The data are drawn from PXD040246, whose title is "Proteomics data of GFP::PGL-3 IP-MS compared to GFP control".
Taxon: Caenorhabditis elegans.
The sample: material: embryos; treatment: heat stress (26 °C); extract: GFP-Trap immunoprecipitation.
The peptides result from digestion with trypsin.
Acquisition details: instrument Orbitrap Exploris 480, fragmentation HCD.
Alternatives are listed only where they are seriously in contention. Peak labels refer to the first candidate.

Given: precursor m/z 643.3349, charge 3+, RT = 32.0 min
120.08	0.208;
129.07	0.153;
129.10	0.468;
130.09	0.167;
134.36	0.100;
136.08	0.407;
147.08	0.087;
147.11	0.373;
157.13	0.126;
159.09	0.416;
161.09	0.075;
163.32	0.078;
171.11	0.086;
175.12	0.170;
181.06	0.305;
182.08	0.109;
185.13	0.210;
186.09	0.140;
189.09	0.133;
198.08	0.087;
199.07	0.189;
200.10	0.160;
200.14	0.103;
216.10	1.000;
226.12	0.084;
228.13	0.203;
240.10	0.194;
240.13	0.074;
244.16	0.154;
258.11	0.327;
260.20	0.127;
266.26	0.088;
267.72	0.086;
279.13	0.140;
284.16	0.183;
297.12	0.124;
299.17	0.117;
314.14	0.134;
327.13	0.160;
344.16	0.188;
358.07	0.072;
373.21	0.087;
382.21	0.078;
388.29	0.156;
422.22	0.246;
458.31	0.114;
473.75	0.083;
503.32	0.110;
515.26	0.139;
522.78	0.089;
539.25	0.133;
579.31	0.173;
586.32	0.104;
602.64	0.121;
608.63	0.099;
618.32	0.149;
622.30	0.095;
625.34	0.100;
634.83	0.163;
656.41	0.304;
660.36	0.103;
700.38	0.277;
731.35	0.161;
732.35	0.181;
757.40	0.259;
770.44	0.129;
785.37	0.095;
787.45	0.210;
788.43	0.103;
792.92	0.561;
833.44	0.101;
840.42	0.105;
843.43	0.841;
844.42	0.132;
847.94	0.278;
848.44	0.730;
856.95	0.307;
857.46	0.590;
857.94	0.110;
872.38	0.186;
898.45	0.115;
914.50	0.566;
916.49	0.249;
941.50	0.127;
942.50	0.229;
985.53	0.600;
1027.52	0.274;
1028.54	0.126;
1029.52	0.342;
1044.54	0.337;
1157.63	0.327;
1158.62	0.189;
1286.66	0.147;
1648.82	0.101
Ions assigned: [(147.11, "y1"), (260.20, "y2"), (388.29, "y3"), (503.32, "y4"), (787.45, "y6"), (916.49, "y7"), (1044.54, "y8"), (522.78, "y8^2"), (1157.63, "y9"), (579.31, "y9^2"), (1286.66, "y10"), (700.38, "y11^2"), (757.40, "y12^2"), (792.92, "y13^2"), (856.95, "y14^2"), (216.10, "b2"), (344.16, "b3"), (129.10, "y1-18"), (130.09, "y1-17"), (1027.52, "y8-17"), (634.83, "y10-18^2"), (847.94, "y14-18^2"), (848.44, "y14-17^2"), (198.08, "b2-18"), (199.07, "b2-17"), (327.13, "b3-17"), (299.17, "ANL internal"), (314.14, "QAN internal"), (120.08, "F immonium"), (857.46, "y14^2 13C")]
Possible sequences:
1. SQQANLEIQEFHDKIK: 99%
Elemental formula: C84H134N24O28
Calculated monoisotopic mass: 1926.9799 Da
Precursor error: +1.5 ppm
Share of listed intensity explained: 43%
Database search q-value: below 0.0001
From protein: HoloCentric chromosome binding Protein (hcp-1, O76447)
Residues: 427-442
Taxon: Caenorhabditis elegans
Order not shown by the fragments: S1-Q2, F11-H12